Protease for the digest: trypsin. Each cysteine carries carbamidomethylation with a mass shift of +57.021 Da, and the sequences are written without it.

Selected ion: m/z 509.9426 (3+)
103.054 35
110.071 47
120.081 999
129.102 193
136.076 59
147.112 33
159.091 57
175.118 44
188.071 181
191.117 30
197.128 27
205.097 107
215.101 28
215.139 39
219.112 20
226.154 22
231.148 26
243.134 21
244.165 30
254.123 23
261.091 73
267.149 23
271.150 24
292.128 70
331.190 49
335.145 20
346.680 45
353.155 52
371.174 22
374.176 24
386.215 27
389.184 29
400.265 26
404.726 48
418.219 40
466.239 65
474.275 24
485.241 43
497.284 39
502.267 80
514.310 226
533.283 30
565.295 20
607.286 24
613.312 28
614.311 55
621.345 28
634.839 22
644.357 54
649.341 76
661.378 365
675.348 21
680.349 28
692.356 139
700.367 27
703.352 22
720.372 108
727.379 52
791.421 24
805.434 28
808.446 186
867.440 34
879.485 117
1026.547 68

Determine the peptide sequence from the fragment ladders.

The precursor m/z of 509.9426 at charge 3+ translates to a neutral mass of 1526.806 Da.

y ladder from the C-terminus, baseline water + proton = 19.018:
y1 147.112: +128.094 = K
y2 244.165: +97.053 = P
y3 400.265: +156.100 = R
y4 514.310: +114.045 = N
y5 661.378: +147.068 = F
y6 808.446: +147.068 = F
y7 879.485: +71.039 = A
y8 1026.547: +147.062 = F
From the final y ion to the full peptide (MH+): 501.27 = residues not identified by this step

b ions, from the N-terminus, starting at a proton (1.007):
b ion 389.184: +388.177 = residues not identified by this step
b ion 502.267: +113.083 = L/I
b ion 649.341: +147.074 = F
b ion 720.372: +71.031 = A
b ion 867.440: +147.068 = F

The steps fix <gap 388.177>LFAFFNRPK, where a mass stands for residues that they leave open. I and L are not distinguished.

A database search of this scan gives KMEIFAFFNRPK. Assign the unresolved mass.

Gap 388.177 -> KME (388.178)
Peptide mass: 1526.807 Da (calculated).

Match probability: 0.99
What each peak is:
120.081 immonium F
129.102 y1-H2O
147.112 y1
191.117 internal FA-CO
215.139 internal EI-CO
219.112 internal FA
226.154 y2-H2O
243.134 internal EI
244.165 y2
261.091 internal ME
271.150 internal NR
331.190 y5^2
371.174 b3-H2O
374.176 internal MEI
389.184 b3
400.265 y3
404.726 y6^2
418.219 internal FNR
474.275 a4
485.241 b4-NH3
497.284 y4-NH3
502.267 b4
514.310 y4
621.345 a5
634.839 y10^2
644.357 y5-NH3
649.341 b5
661.378 y5
700.367 y11^2
703.352 b6-NH3
720.372 b6
791.421 y6-NH3
808.446 y6
867.440 b7
879.485 y7
1026.547 y8